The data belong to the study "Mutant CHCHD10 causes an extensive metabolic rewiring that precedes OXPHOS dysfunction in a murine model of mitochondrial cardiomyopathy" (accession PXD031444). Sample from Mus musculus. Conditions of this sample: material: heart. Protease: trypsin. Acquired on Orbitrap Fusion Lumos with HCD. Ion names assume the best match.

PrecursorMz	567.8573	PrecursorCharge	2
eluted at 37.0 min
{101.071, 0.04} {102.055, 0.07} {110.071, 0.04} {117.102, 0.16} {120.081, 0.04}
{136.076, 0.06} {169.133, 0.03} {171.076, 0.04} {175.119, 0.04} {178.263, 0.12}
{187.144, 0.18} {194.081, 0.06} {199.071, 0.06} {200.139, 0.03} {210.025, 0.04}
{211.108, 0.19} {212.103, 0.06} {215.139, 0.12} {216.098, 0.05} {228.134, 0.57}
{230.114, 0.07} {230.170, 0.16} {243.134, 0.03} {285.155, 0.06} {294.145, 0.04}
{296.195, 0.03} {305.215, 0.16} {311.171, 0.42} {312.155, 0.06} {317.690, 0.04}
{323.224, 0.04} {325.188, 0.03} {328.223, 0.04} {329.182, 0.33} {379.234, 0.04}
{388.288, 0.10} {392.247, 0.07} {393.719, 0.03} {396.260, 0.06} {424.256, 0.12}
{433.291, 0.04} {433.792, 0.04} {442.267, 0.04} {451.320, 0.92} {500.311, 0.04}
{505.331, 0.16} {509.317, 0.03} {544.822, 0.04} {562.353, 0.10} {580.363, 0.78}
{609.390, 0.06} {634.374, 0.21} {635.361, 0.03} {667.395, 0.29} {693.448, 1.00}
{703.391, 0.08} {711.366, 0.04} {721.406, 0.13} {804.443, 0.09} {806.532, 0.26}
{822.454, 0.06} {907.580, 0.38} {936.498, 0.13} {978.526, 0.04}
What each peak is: 451.320 [y1 +K[TMTpro]], 580.363 [y2 +E], 693.448 [y3 +L], 806.532 [y4 +I], 907.580 [y5 +T], 228.134 [b2 +VQ], 329.182 [b3 +T], 442.267 [b4 +I], 562.353 [y2-H2O], 509.317 [y6-H2O²⁺], 211.108 [b2-NH3], 311.171 [b3-H2O], 312.155 [b3-NH3], 424.256 [b4-H2O], 200.139 [a2], 187.144 [internal TI-CO], 212.103 [internal QT-H2O], 215.139 [internal TI], 230.114 [internal QT], 243.134 [internal LE], 328.223 [internal TIL], 101.071 [Imm-Q], 102.055 [Imm-E], 305.215 [intact tag]
Best hit: VQTILEK[TMTpro] (secure)
PTMs: a TMTpro tag on K7; Molecular formula: C45[13C]7H92N10[15N]2O15; Calculated mass: 1133.6981 Da; Intensity explained: 67%; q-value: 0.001; Organism: Mus musculus; Neutral mass: 1133.700 Da; Residues the ladder does not order: V1-Q2